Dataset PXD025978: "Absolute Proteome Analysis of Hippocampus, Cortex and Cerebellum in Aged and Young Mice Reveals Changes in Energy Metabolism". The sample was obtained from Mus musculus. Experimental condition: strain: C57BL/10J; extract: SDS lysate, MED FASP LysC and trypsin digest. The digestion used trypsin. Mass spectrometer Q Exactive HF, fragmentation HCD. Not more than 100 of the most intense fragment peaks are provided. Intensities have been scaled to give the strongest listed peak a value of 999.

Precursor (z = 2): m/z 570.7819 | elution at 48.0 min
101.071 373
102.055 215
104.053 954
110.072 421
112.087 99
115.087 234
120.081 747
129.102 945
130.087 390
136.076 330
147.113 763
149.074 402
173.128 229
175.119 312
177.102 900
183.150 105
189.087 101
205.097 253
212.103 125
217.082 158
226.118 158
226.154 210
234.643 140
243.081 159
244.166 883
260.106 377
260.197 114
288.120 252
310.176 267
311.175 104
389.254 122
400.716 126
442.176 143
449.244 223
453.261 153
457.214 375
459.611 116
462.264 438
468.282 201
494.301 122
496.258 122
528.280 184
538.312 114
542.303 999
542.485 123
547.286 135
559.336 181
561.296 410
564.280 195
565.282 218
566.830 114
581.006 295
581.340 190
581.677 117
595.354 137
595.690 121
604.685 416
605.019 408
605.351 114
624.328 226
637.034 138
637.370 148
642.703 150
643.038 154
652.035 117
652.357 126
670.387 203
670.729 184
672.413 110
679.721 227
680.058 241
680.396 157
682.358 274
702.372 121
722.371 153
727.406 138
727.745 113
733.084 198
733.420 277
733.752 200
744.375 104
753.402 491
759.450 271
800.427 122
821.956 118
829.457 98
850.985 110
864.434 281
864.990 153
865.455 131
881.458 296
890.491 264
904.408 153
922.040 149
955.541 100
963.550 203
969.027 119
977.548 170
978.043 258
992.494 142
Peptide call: MQQAGMALYK
Conf.: secure, 99%
Mods: none
Theoretical neutral mass: 1139.5467 Da
Precursor mass error: +2.2 ppm
Bonds covered: 6 of 9
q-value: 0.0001
Protein match: N-alpha-acetyltransferase 25, NatB auxiliary subunit (Naa25, Q8BWZ3)
Position in protein: 132-141
Organism: Mus musculus
Peak identities: immonium Q 101.071, immonium M 104.053, y1-H2O 129.102, y1-NH3 130.087, immonium Y 136.076, y1 147.113, b2-NH3 243.081, b2 260.106, y2 310.176, b4-NH3 442.176, y4 494.301, y6 682.358, y7 753.402, y8-NH3 864.434, y8 881.458, y9-NH3 992.494
Likely interfering peptide: GFEEGTAQMSLGQRAK (3+, m/z 570.62): b2 205.097, y5 559.336, y6 672.413, y7 759.450, y8 890.491